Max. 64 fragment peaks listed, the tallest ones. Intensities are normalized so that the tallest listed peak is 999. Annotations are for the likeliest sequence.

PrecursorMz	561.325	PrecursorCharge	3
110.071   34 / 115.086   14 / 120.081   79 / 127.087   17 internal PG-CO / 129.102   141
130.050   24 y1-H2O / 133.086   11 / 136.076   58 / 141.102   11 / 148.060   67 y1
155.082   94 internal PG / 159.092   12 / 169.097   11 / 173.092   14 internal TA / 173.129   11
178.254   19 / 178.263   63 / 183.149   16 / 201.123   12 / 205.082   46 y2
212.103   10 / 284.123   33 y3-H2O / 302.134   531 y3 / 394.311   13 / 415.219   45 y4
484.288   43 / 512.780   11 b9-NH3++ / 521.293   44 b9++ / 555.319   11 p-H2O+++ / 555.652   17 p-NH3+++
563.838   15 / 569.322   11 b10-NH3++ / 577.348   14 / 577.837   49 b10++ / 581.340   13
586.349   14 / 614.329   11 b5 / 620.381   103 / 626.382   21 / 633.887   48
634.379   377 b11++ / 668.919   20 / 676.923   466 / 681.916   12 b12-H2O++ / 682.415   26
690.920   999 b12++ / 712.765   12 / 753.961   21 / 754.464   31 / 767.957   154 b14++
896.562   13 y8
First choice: SREIQTAVRLLLPGE
Confidence: 99%
Mods: none | Chemical formula: C73H128N22O23 | Calculated monoisotopic mass: 1680.9523 Da | Bond coverage: 8 of 14 | Precursor neutral mass: 1680.953 Da | Order not shown by the fragments: S1-Q5, T6-A7, V8-R9

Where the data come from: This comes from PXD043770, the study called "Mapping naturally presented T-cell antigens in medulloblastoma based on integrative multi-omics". The sample was sourced from Homo sapiens. Sample details: material: brain tumor tissue; clinical group: medulloblastoma; extract: HLA class II immunoprecipitation (Tü39 and L243). The spectra come from peptides that were not subjected to protease digestion. Peptides were fragmented with HCD and the spectra were recorded on Orbitrap Fusion Lumos.